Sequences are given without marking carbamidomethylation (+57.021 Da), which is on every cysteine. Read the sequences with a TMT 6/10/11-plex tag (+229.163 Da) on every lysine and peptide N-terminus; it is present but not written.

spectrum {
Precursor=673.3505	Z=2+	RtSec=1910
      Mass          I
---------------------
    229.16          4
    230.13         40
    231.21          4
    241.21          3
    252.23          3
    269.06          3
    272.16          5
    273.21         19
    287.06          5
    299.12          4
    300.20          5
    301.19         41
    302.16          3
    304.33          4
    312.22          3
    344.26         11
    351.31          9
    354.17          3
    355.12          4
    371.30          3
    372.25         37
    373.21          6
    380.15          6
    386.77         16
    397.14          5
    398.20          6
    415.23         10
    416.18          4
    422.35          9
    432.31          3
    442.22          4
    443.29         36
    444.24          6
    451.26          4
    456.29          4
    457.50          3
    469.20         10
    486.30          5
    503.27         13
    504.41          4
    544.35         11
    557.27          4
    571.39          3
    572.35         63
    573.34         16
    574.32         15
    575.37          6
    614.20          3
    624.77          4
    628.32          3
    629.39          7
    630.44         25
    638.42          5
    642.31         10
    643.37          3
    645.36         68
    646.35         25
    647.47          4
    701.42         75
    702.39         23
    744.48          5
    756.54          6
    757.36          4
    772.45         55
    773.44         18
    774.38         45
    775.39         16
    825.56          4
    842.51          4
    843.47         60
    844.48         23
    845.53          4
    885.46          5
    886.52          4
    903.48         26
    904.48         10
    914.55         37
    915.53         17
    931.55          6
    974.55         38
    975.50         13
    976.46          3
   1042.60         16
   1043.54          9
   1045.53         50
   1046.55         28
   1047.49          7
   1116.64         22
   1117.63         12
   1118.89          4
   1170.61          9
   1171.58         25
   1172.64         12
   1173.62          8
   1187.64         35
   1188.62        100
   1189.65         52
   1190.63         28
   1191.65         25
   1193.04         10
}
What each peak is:
304.33: y2 +ER
432.31: y3 +Q
503.27: y4 +A
574.32: y5 +A
645.36: y6 +A
774.38: y7 +E
903.48: y8 +E
974.55: y9 +A
1045.53: y10 +A
301.19: b1 +A
372.25: b2 +A
443.29: b3 +A
572.35: b4 +E
701.42: b5 +E
772.45: b6 +A
843.47: b7 +A
914.55: b8 +A
1042.60: b9 +Q
1171.58: b10 +E
486.30: y4-NH3
557.27: y5-NH3
628.32: y6-NH3
885.46: y8-H2O
354.17: b2-H2O
825.56: b7-H2O
273.21: a1
344.26: a2
544.35: a4
744.48: a6
415.23: y3-NH3 or a3
373.21: b2 isotope
444.24: b3 isotope
504.41: y4 isotope
573.34: b4 isotope
575.37: y5 isotope
646.35: y6 isotope
702.39: b5 isotope
773.44: b6 isotope
775.39: y7 isotope
844.48: b7 isotope
904.48: y8 isotope
915.53: b8 isotope
975.50: y9 isotope
1043.54: b9 isotope
1046.55: y10 isotope
1172.64: b10 isotope
Best hit: AAAEEAAAQER
Confidence: almost certain
Not ruled out: none
Chemical formula: C52[13C]4H93N16[15N]O21 | Calculated monoisotopic mass: 1344.6836 Da | Backbone bonds with an ion: 10 of 10 | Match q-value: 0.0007 | Organism: Pelagomonas calceolata | Measured neutral mass: 1344.686 Da

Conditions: Sample species: Pelagomonas calceolata. The sample: strain: CCMP1756; material: cells; medium: Aquil synthetic seawater; mixed conditions: iron replete, deplete and resupply at high and low light, day and night, plus pooled reference; fraction: 3. enzyme=trypsin. Acquisition details: instrument LTQ Orbitrap Velos, fragmentation CID. The fragment scans are low resolution (about ±0.5 m/z).